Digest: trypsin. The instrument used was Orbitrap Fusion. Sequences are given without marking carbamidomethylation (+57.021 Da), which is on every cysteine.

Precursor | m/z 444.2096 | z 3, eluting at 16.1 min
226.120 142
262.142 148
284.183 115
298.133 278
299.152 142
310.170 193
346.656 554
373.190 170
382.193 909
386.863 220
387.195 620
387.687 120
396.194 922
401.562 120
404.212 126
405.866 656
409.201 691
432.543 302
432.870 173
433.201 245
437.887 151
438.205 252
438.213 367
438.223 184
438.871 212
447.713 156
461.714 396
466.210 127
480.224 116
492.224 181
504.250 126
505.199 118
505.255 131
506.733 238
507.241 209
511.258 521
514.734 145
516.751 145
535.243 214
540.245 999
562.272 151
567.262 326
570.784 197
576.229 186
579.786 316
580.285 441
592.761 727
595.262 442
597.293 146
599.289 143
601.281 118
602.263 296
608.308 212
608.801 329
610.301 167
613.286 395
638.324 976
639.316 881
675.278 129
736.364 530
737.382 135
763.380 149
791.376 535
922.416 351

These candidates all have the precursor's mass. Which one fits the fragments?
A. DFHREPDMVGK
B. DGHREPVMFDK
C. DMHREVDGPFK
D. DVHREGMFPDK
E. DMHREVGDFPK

Answer: B, DGHREPVMFDK. Compare the matched b and y ions: 2 for A, 18 for B, 4 for C, 4 for D and 4 for E.

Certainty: high
Ions assigned: y2 = 262.142, b5++ = 298.133, b6++ = 346.656, y9+++ = 386.863, b7-H2O++ = 387.195, b7-NH3++ = 387.687, b7++ = 396.194, y10+++ = 405.866, y3 = 409.201, parent-H2O+++ = 438.205, b8++ = 461.714, b4 = 466.210, y8++ = 511.258, b9++ = 535.243, y4 = 540.245, a5 = 567.262, y9-H2O++ = 570.784, y9++ = 579.786, y9++ M+1 = 580.285, b10++ = 592.761, b5 = 595.262, y10-H2O++ = 599.289, y10++ = 608.308, y5 = 639.316, b6-NH3 = 675.278, y6 = 736.364, a7 = 763.380, b7 = 791.376, b8 = 922.416